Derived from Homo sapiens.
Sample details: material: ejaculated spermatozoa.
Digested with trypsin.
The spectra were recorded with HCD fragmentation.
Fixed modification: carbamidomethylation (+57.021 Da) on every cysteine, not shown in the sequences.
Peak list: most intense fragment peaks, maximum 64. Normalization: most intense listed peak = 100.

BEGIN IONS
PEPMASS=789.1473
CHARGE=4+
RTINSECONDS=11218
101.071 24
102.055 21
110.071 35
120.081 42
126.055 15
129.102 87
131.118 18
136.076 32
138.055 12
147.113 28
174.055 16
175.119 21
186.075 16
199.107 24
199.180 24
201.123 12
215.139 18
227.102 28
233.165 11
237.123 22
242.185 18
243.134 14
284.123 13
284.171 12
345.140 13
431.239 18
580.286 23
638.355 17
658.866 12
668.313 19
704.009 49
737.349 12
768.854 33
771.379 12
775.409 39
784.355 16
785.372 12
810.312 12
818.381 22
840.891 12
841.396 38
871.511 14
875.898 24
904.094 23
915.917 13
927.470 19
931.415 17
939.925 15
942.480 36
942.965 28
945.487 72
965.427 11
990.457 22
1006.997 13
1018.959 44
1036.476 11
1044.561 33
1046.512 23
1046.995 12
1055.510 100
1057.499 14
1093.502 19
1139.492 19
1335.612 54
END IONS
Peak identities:
- 101.071: imm Q
- 102.055: imm E
- 110.071: imm H
- 120.081: imm F
- 129.102: y1-H2O
- 147.113: y1
- 242.185: b2
- 284.123: int(PEG)
- 284.171: y2
- 431.239: y3
- 668.313: y12^2
- 704.009: y19^3
- 927.470: b9-H2O
- 945.487: b9
- 1044.561: b10
- 1046.512: y19-H2O^2
- 1046.995: y19-NH3^2
- 1055.510: y19^2
- 1139.492: y10
- 1335.612: y12
Top hit: LKVEGSTTEVPEGLQLHPVGCGTAFDFHK 0.90
PTMs: only the fixed ones
Calculated monoisotopic mass: 3152.5601 Da
Taxon: Homo sapiens
Stretches of unproven order: L1-K2, V3-E9, P11-H17, P18-V19, G20-D26